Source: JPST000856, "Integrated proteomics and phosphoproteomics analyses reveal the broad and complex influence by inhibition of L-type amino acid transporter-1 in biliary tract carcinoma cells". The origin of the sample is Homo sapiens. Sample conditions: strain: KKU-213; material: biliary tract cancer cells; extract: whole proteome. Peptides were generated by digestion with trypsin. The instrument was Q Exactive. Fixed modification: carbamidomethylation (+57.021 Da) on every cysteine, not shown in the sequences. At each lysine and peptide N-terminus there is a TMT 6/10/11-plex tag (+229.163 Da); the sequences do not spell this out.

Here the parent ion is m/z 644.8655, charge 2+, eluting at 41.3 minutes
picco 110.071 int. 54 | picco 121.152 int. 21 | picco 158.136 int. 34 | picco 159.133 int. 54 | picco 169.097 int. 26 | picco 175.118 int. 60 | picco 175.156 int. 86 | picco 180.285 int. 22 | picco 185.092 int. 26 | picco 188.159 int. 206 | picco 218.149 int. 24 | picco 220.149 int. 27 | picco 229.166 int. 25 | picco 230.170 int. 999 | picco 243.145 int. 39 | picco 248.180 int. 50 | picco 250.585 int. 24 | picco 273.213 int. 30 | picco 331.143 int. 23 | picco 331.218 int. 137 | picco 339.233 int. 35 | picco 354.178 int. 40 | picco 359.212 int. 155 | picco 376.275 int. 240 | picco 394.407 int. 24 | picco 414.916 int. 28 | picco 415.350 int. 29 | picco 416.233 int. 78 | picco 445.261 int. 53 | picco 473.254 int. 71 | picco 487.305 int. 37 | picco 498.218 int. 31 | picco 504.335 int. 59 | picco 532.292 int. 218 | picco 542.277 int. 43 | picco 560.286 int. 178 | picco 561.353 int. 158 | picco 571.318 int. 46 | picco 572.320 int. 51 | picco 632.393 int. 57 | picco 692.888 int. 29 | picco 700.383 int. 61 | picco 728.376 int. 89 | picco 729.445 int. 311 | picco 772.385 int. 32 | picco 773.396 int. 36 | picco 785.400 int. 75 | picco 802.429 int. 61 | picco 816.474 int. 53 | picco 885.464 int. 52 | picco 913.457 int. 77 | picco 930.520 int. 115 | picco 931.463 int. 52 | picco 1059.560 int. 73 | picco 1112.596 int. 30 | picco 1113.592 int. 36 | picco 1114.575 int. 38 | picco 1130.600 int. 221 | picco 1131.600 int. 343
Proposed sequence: EGGSPAGQK [0.99]
Mods: only the fixed ones | Formula: C49[13C]8H95N13[15N]2O18 | Matched intensity: 62% | Bond coverage: 8 of 8 | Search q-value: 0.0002 | Source protein: Protein mono-ADP-ribosyltransferase PARP14 (PARP14, Q460N5) | Position in protein: 783-791 | Protein's organism: Homo sapiens | Precursor neutral mass: 1287.716 Da
What each peak is: whole tag 230.170; a1 331.218; internal PAGQ 354.178; b1 359.212; y1 376.275; b2 416.233; a3 445.261; b3 473.254; y2-17 487.305; y2 504.335; a4 532.292; b4-18 542.277; b4 560.286; y3 561.353; y4 632.393; a6 700.383; b6 728.376; y5 729.445; b7 785.400; y6 816.474; a8 885.464; b8 913.457; y8 930.520